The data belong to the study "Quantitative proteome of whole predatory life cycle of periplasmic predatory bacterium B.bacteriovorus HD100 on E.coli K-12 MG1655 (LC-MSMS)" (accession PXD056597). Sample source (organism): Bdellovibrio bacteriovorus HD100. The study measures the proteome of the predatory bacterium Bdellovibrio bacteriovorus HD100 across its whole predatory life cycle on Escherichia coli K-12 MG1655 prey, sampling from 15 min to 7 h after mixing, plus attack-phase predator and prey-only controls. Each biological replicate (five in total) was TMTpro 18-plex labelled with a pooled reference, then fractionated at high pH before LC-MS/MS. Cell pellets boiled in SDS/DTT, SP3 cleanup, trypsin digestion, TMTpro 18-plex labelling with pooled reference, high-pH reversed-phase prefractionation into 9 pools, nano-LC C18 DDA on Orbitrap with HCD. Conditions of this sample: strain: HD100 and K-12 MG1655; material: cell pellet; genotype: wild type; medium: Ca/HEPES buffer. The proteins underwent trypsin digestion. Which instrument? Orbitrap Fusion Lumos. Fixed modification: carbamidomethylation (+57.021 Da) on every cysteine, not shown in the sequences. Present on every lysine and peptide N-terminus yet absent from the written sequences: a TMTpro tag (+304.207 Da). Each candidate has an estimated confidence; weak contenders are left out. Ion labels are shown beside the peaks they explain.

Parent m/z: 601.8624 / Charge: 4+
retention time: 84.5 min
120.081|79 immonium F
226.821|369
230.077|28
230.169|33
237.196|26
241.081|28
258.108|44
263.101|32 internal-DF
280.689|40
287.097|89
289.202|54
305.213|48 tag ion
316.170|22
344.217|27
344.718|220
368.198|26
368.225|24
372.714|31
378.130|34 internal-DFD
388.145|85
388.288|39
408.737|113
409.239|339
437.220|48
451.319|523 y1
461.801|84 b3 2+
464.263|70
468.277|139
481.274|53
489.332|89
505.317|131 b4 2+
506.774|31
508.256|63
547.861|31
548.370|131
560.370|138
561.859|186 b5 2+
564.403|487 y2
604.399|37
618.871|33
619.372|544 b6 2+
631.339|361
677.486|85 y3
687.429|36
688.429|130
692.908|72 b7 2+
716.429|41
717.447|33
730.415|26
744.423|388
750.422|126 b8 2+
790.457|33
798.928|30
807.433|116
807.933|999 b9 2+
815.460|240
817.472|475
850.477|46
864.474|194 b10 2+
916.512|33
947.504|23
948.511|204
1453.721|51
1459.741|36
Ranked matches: {"KANSLDFDDLLLK": "99%"}
Modifications: only the fixed ones
Molecular formula: C91[13C]21H185N19[15N]6O31
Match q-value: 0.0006
Organism: Bdellovibrio bacteriovorus
Observed mass: 2403.420 Da
Order taken from the database: K1-N3